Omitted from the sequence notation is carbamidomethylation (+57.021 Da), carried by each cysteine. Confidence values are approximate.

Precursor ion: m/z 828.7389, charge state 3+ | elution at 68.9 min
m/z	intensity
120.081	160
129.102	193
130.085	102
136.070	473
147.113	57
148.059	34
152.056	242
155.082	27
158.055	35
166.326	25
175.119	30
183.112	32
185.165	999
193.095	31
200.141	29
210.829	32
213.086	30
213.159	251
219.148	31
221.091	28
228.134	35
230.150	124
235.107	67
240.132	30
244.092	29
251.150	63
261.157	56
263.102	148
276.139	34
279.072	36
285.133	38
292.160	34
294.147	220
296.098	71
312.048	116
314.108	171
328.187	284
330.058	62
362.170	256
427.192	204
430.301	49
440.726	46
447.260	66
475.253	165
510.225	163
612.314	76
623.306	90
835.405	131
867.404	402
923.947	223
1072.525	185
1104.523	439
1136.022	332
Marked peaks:
120.081  imm. F
129.102  y1-H2O
130.085  y1-NH3
147.113  y1
185.165  a2
213.159  b2
230.150  y2-CH4SO
276.139  y2-H2O
294.147  y2
328.187  b3
362.170  VDF internal
440.726  y7^2
447.260  a4
475.253  b4
510.225  y4
623.306  y5
ID: LVDFVIHFM[+15.9949]EEIDKEISEM[+15.9949]K, good, 90%
Modified residues: oxidation on M9 and oxidation on M19; Elemental formula: C111H174N24O36S2; Calculated monoisotopic mass: 2483.1964 Da; Error: -0.6 ppm; Explained intensity: 44%; Cleavages seen: 8 of 19; From protein: Actin-related protein 2/3 complex subunit 4 (ARPC4, P59998); Species: Homo sapiens; Measured neutral mass: 2483.195 Da; Stretches of unproven order: L1-V2, V5-D13, K14-E15, S17-E18

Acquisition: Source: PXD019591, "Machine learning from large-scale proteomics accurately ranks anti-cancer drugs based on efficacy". Sample from Homo sapiens. Urea lysis, trypsin digestion, Oasis HLB desalting, TiO2 phosphopeptide enrichment; LC-MS/MS on Dionex UltiMate 3000 with Q Exactive Plus, 60 min gradient, data-dependent HCD acquisition. Digestion was done with trypsin. For these measurements the instrument was Q Exactive Plus.